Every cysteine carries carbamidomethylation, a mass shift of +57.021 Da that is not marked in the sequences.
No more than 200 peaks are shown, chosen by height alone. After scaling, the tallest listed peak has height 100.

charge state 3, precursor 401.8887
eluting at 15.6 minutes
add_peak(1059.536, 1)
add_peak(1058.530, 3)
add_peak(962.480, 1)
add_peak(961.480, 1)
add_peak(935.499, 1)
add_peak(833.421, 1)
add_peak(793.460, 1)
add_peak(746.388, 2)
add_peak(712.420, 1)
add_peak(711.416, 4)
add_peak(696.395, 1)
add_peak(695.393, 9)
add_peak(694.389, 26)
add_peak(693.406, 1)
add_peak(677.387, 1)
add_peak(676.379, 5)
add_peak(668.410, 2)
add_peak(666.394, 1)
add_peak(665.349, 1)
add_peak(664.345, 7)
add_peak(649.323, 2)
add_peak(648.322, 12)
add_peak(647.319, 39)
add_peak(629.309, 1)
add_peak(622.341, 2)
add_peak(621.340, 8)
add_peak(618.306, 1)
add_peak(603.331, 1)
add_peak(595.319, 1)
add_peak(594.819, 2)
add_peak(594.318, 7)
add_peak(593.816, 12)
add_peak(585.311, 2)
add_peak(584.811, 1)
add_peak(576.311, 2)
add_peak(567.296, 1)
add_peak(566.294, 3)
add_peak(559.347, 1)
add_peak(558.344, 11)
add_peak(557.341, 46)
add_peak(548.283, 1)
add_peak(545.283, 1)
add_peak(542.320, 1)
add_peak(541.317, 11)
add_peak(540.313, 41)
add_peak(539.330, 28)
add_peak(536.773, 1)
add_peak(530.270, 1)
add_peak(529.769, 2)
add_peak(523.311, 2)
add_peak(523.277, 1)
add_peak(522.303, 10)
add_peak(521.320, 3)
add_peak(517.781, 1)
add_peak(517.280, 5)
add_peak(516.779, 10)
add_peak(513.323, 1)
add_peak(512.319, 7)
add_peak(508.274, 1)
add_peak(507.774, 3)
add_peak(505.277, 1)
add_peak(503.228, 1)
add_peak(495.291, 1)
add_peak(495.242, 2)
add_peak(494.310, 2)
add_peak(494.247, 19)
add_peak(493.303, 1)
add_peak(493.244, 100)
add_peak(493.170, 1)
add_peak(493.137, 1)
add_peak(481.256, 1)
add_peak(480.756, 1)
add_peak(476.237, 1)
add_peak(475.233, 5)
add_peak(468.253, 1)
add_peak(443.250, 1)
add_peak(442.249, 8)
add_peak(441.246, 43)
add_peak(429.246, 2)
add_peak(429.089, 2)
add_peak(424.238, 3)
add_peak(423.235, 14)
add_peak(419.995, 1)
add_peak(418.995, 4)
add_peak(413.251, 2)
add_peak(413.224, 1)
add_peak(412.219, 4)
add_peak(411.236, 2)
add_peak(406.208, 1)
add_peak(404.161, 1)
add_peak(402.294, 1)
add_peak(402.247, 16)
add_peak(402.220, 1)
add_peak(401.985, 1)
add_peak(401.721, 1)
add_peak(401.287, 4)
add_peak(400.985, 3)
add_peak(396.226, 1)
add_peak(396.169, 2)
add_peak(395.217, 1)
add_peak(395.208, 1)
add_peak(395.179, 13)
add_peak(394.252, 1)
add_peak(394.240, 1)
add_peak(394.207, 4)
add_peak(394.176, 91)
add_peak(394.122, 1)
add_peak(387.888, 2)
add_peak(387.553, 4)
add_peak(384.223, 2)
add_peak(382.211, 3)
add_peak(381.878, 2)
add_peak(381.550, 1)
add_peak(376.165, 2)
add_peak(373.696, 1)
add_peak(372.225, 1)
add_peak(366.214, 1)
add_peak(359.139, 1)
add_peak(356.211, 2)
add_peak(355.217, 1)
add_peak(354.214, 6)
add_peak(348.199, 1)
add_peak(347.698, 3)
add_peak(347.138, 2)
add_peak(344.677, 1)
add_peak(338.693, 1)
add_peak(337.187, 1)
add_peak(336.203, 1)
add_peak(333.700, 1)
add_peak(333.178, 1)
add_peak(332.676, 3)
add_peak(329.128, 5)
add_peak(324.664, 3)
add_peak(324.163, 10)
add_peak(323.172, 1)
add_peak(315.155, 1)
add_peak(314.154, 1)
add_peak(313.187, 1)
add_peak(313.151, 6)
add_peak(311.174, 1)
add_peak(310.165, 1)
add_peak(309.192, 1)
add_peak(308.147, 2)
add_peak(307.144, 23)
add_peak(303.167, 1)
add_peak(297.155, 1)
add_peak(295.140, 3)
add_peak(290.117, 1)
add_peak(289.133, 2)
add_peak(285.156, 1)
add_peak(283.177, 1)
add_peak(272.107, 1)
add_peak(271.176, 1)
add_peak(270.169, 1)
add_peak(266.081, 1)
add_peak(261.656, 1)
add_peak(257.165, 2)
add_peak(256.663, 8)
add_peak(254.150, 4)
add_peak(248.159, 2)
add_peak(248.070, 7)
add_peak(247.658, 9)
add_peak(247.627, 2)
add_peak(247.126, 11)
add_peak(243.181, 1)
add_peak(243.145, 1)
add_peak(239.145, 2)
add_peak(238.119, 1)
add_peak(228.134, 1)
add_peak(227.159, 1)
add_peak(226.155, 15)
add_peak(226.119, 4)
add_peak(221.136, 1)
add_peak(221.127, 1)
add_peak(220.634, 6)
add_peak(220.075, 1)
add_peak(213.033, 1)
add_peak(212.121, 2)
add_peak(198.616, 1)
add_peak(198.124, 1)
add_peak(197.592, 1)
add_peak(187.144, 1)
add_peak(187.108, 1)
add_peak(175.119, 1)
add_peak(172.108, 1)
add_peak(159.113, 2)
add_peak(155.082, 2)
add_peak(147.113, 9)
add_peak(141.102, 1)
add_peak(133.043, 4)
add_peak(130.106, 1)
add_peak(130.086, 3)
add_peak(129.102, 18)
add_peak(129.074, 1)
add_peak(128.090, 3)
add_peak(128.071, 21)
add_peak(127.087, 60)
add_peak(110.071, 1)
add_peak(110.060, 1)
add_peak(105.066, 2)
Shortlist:
* KPGASVK(+43.01)VSCK (99%)
Molecular formula: C50H90N16O16S; Monoisotopic mass: 1202.6441 Da; Precursor error: +0.1 ppm; Intensity explained: 68%; Measured neutral mass: 1202.644 Da; Order not shown by the fragments: K1-P2
Annotated peaks: 105.066 = b2-NH3²⁺ | 127.087 = internal PG-CO | 128.090 = internal PG-CO+i | 129.102 = y1-H2O | 130.086 = y1-NH3 | 130.106 = y1-H2O+i | 133.043 = Imm-C(cam) | 147.113 = y1 | 155.082 = internal PG | 159.113 = internal SV-CO | 187.108 = internal SV | 197.592 = y3²⁺ | 212.121 = b5-H2O²⁺ | 220.075 = internal SC-CO | 221.127 = b5²⁺ | 226.119 = internal PGA | 226.155 = b2 | 227.159 = b2+i | 238.119 = y4-H2O²⁺ | 243.181 = internal VK(+43.01)-CO | 247.126 = y4²⁺ | 247.627 = y4²⁺+i | 248.070 = internal SC | 261.656 = b6-H2O²⁺ | 271.176 = internal VK(+43.01) | 283.177 = b3 | 289.133 = y2-H2O | 290.117 = y2-NH3 | 307.144 = y2 | 308.147 = y2+i | 313.151 = internal PGAS | 314.154 = internal PGAS+i | 324.163 = y5-NH3²⁺ | 324.664 = y5-NH3²⁺+i | 329.128 = internal VSC-H2O | 332.676 = y5²⁺ | 333.178 = y5²⁺+i | 336.203 = b4-H2O | 337.187 = b4-NH3 | 347.138 = internal VSC | 347.698 = b7-NH3²⁺ | 348.199 = b7-NH3²⁺+i | 354.214 = b4 | 355.217 = b4+i | 356.211 = b7²⁺ | 373.696 = y6-NH3²⁺ | 376.165 = y3-H2O | 382.211 = y6²⁺ | 394.176 = y3 | 412.219 = internal PGASV | 413.224 = internal PGASV+i | 413.251 = a5 | 423.235 = b5-H2O | 424.238 = b5-H2O+i | 429.246 = internal ASVK(+43.01) | 441.246 = b5 | 442.249 = b5+i | 443.250 = b5+2i | 475.233 = y4-H2O | 476.237 = y4-H2O+i | 493.244 = y4 | 494.247 = y4+i | 512.319 = a6 | 513.323 = a6+i | 522.303 = b6-H2O | 523.311 = b6-H2O+i | 529.769 = y10-NH3²⁺ | 530.270 = y10-NH3²⁺+i | 540.313 = b6 | 541.317 = b6+i | 542.320 = b6+2i | 647.319 = y5-NH3 | 648.322 = y5-NH3+i | 649.323 = y5-NH3+2i | 664.345 = y5 | 665.349 = y5+i | 693.406 = b7-H2O | 694.389 = b7-NH3 | 695.393 = b7-NH3+i | 696.395 = b7-NH3+2i | 711.416 = b7 | 712.420 = b7+i | 746.388 = y6-NH3 | 793.460 = b8-NH3 | 833.421 = y7-NH3 | 961.480 = y9-NH3 | 962.480 = y9-NH3+i | 1058.530 = y10-NH3 | 1059.536 = y10-NH3+i

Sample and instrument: The sample was obtained from Homo sapiens. Experimental condition: clinical group: histologically normal; time: adult; material: adrenal gland; extract: SDS-PAGE gel protein fractionation; method: gel fractionation, LTQ Orbitrap Velos; fraction: 06. Protease used: trypsin. Method used for fragmentation: HCD.